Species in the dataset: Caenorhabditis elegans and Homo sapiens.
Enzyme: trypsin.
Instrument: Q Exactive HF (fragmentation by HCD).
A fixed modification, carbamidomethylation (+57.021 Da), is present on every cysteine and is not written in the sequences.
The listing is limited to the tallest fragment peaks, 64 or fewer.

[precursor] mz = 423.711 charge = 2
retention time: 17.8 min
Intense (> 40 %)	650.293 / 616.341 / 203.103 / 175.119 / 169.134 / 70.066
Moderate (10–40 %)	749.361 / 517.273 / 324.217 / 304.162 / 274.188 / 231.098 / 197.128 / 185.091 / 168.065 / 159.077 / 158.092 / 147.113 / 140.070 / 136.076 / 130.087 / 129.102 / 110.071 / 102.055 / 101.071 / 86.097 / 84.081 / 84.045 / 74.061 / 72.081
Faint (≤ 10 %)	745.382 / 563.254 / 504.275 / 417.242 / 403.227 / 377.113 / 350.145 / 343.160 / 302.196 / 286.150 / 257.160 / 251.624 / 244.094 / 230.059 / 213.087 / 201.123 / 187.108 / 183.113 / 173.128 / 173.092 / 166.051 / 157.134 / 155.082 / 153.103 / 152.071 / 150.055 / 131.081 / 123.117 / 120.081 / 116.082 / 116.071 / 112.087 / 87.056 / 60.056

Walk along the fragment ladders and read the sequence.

A precursor at m/z 423.711 with charge 2+ means a neutral mass of 845.407 Da.

y ladder from the C-terminus, baseline water + proton = 19.018:
y1 175.119: +156.101 = R
y2 274.188: +99.069 = V
y3 403.227: +129.039 = E
y5 650.293: +247.066 = tentatively C(+57.02) + S, order unknown
y6 749.361: +99.068 = V
Last y ion to MH+: 97.05 = P

Together the steps give PV(247.066 Da)EVR, with each open stretch written as its mass.

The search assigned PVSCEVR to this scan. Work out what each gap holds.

247.066 Da is SC(+57.02), whose residues add up to 247.063.
Its calculated mass is 845.407 Da, and the precursor gives 845.407.

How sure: near certain
Peak labels:
imm P: 70.066
imm V: 72.081
imm E-H2O: 84.045
imm E: 102.055
imm R-NH3: 112.087
y1-NH3: 158.092
a2: 169.134
y1: 175.119
int. VS: 187.108
b2: 197.128
y2-NH3: 257.160
y2: 274.188
int. SCE: 377.113
y3: 403.227
y5: 650.293
y6: 749.361